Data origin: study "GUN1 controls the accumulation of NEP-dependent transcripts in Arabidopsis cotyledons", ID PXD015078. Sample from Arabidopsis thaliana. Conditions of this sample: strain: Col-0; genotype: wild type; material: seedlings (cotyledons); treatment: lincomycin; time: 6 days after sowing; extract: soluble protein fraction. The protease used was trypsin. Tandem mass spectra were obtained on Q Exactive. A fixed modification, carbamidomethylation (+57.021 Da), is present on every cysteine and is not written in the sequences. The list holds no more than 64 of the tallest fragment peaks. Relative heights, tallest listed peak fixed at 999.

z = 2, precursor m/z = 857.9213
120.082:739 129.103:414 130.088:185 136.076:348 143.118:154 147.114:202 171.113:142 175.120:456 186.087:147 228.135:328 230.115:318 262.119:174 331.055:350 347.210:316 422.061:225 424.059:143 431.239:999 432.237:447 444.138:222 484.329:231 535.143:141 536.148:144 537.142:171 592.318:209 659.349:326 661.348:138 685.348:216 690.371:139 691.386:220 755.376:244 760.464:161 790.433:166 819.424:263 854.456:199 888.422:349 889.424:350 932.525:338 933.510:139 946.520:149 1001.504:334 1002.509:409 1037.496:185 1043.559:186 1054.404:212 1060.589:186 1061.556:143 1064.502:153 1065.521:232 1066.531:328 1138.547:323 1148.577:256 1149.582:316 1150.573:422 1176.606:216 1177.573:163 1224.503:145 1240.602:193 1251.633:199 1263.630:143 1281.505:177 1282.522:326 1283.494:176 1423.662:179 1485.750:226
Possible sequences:
1. TQSFLTW(diox)ESLESVR - fairly confident, 90%
Calculated mass: 1713.8210 Da; Error: +4.1 ppm; Intensity explained: 18%; Backbone bonds with an ion: 6 of 13; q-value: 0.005
What each peak is: [(175.120, "y1+ +R"), (819.424, "y7+"), (1037.496, "y8+ +W(diox)"), (1138.547, "y9+ +T"), (1251.633, "y10+ +L"), (1485.750, "y12+ +SF"), (230.115, "b2+ +TQ"), (1423.662, "b12-H2O+"), (120.082, "imm. F")]